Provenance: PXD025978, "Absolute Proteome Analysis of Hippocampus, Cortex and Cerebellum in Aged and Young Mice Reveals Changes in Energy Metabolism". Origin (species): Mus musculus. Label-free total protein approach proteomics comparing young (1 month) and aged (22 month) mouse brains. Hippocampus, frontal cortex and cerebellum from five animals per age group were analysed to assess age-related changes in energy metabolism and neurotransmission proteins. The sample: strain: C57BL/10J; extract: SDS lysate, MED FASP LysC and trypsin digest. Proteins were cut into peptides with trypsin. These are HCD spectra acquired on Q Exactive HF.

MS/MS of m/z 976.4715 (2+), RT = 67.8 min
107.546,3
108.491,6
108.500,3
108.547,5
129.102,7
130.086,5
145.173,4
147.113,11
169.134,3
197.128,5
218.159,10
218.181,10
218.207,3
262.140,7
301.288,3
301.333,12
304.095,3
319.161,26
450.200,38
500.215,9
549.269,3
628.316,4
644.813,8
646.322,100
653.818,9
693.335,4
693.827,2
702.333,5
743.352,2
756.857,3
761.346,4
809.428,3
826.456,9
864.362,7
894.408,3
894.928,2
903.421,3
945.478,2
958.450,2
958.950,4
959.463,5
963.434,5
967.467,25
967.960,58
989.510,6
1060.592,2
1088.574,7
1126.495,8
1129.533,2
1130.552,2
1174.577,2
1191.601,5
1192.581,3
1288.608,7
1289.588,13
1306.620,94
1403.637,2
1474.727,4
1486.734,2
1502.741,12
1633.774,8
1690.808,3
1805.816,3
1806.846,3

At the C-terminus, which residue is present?
It is lysine (K).

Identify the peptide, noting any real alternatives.
QQNSRLVYVCDPVMGDK
Estimated confidence: near certain

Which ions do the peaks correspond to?
129.102,y1-H2O
130.086,y1-NH3
147.113,y1
169.134,internal-PV-CO
197.128,internal-PV
262.140,y2
304.095,internal-MGD
319.161,y3
450.200,y4
500.215,internal-PVMGD
549.269,y5
628.316,y6-H2O
644.813,b11-H2O++
646.322,y6
653.818,b11++
693.335,b12-H2O++
693.827,b12-NH3++
702.333,b12++
743.352,y7-H2O
761.346,y7
809.428,b7-NH3
826.456,b7
864.362,y8
894.408,b16-H2O++
903.421,b16++
963.434,y9
967.467,parent-H2O++
967.960,parent-NH3++
989.510,b8
1060.592,a9
1088.574,b9
1126.495,y10
1174.577,b10-NH3
1191.601,b10
1288.608,b11-H2O
1289.588,b11-NH3
1306.620,b11
1502.741,b13
1633.774,b14
1690.808,b15
1805.816,b16
1806.846,y16-NH3

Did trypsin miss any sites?
1 in total, after R5.

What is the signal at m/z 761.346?
The m/z 761.346 peak is y7, meaning the last 7 residues (DPVMGDK), charge 1+.

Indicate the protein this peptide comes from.
Pyridoxal kinase (Pdxk, Q8K183), residues 103 to 119.

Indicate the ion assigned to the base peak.
What appears at m/z 646.322 is y6, namely the last 6 residues (PVMGDK), charge 1+.